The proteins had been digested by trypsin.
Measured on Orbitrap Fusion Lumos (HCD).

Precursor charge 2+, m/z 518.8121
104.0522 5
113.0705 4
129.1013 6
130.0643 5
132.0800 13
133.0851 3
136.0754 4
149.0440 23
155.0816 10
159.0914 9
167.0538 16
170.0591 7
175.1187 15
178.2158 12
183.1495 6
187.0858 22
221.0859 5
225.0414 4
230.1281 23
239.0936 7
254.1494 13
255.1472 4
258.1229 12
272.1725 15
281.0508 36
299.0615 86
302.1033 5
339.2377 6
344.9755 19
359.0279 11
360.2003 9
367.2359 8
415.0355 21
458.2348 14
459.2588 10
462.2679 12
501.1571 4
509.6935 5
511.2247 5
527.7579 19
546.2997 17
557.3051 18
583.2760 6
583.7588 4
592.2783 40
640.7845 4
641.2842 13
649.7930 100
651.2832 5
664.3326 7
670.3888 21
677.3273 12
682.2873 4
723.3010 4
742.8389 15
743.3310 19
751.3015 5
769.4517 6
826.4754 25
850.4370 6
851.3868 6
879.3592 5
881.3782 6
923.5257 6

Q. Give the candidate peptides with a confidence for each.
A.
1. LPGVLVGEPR, very strong, 99%

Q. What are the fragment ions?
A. 175.12 is y1 | 272.17 is y2 | 458.23 is y4 | 557.31 is y5 | 670.39 is y6 | 769.45 is y7 | 826.48 is y8 | 923.53 is y9 | 462.27 is y9++ | 367.24 is b4 | 255.15 is y2-NH3 | 183.15 is a2 | 339.24 is a4

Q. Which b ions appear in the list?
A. b4.

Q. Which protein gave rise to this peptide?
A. Uncharacterized protein (I4F81_012427, A0ACC3CIG7, Pyropia yezoensis), residues 250 to 259.

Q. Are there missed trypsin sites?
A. No, none.

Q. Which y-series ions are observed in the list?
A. y1, y2, y4, y5, y6, y7, y8 and y9.